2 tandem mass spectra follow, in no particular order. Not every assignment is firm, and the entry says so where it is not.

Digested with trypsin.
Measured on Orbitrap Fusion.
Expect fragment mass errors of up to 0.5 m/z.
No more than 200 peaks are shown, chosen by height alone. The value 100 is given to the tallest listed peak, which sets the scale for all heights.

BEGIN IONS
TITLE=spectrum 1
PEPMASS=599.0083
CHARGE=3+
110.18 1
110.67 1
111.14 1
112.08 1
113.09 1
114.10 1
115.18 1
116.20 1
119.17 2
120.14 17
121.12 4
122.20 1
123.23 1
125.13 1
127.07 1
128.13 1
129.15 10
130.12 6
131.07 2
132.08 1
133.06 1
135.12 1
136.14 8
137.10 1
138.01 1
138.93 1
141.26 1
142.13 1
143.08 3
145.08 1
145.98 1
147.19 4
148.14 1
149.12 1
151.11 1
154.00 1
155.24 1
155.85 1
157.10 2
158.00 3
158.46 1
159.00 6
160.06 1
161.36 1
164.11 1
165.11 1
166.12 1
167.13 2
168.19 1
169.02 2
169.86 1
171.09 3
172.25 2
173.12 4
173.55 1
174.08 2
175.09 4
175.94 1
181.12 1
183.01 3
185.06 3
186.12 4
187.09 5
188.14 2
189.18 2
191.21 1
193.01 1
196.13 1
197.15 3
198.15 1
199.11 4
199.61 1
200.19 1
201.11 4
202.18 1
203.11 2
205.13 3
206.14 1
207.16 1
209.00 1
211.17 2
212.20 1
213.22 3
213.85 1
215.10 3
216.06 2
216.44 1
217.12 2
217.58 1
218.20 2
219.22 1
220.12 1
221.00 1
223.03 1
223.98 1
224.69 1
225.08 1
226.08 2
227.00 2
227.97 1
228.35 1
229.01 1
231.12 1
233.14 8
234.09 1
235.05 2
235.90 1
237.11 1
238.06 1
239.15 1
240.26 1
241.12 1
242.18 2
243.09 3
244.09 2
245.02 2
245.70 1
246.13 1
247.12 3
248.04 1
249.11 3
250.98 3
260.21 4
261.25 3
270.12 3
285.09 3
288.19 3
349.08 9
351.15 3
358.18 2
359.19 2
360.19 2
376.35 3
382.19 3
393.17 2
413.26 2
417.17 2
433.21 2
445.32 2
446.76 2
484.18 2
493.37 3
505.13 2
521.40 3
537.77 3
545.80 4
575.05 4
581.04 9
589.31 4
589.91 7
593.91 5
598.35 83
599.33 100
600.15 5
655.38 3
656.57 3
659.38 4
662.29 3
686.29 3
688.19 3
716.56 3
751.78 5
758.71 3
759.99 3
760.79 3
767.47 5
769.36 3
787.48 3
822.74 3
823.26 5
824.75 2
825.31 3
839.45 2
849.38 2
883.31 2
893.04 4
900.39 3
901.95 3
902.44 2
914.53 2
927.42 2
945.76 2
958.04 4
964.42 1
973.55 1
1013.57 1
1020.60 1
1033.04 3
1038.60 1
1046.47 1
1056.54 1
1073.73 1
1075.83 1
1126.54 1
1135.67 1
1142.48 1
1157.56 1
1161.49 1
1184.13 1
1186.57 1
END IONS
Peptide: FLSEMLKSLEDLKLK via the M+1 peak, probability 98%
Share of listed intensity explained: 12%
Ions assigned: 147.19 (y1), 260.21 (y2), 1073.73 (y9), 593.91 (y10²⁺), 659.38 (y11²⁺), 767.47 (y13²⁺), 849.38 (b7), 589.91 (b10²⁺), 129.15 (y1-H2O), 581.04 (b10-H2O²⁺), 233.14 (a2), 120.14 (immonium F)

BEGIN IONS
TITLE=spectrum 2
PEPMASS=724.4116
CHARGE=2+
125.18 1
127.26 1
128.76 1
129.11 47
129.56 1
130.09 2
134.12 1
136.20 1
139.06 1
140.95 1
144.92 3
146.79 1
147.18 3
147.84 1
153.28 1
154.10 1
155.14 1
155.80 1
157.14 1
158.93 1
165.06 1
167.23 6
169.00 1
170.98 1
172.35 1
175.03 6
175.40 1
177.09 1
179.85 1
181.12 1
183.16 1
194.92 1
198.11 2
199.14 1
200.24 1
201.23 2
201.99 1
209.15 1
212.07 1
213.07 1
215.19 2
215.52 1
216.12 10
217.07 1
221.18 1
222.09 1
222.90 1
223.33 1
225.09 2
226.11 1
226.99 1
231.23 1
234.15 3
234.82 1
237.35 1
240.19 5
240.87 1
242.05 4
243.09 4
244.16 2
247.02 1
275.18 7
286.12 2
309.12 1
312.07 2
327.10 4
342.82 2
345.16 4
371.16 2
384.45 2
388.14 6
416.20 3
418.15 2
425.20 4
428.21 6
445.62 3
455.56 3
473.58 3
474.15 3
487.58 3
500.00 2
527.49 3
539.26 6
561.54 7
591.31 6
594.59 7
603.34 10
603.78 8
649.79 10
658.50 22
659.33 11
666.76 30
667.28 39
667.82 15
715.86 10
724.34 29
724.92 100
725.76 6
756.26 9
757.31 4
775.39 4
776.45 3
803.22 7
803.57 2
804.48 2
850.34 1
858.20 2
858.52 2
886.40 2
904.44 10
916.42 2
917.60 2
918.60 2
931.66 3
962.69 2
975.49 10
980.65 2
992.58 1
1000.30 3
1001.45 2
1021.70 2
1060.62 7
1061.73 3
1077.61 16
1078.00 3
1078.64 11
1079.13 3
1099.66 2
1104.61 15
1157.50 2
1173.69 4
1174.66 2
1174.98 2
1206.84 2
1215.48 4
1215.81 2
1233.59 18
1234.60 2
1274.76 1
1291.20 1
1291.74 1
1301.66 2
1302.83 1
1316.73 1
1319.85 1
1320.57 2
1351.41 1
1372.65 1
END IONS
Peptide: [Carbamidomethyl]-AIEEYLKLVGQK, probability 45%
Ions assigned: 147.18 (y1), 275.18 (y2), 1077.61 (y9), 539.26 (y9²⁺), 603.78 (y10²⁺), 129.11 (b1), 242.05 (b2), 371.16 (b3), 904.44 (b7), 1173.69 (b10), 931.66 (y8-NH3), 1060.62 (y9-NH3), 886.40 (b7-H2O), 1099.66 (b9-NH3), 1061.73 (y9-NH3 isotope), 1174.66 (b10 isotope)